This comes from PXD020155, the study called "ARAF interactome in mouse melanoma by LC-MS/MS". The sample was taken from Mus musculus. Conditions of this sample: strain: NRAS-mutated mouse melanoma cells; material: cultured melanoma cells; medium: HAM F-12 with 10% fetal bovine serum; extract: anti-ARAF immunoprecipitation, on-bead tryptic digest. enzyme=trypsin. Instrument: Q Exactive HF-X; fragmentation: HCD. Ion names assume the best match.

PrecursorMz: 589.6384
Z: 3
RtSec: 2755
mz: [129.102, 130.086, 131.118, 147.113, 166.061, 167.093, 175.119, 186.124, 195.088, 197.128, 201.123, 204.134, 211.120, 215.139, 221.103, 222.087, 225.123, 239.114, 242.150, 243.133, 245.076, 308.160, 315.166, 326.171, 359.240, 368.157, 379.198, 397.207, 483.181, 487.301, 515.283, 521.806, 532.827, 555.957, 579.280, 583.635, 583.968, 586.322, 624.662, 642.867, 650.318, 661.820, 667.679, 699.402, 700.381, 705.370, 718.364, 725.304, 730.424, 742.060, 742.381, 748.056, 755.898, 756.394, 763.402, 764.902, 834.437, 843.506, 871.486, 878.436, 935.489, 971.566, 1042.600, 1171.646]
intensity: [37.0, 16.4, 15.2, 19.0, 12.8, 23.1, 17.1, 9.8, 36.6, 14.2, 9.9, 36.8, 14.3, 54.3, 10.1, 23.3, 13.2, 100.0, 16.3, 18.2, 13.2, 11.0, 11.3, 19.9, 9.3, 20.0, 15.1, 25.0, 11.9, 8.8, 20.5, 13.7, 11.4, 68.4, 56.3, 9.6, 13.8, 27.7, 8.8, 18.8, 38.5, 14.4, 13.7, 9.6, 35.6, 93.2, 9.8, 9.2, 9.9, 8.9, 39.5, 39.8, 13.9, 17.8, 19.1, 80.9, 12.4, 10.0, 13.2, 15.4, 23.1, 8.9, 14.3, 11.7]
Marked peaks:
129.102: y1-H2O
130.086: y1-NH3
147.113: y1
186.124: y2-H2O
204.134: y2
211.120: a2
221.103: b2-H2O
239.114: b2
315.166: y3-NH3
368.157: b3
483.181: b4
521.806: y9^2+
555.957: y14^3+
583.635: precursor-H2O^3+
583.968: precursor-NH3^3+
586.322: y10^2+
642.867: y11^2+
661.820: b11^2+
700.381: y12^2+
718.364: b12^2+
725.304: b6
730.424: y6
755.898: y13-H2O^2+
756.394: y13-NH3^2+
764.902: y13^2+
843.506: y7
971.566: y8
1042.600: y9
1171.646: y10
Possible peptides:
1. THEDIEAQIREIQGK	firm, 99%
Mass error: -1.4 ppm; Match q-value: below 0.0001; Source protein: Splicing factor 3B subunit 1 (Sf3b1, Q99NB9); Residues: 7-21; Order not shown by the fragments: R10-E11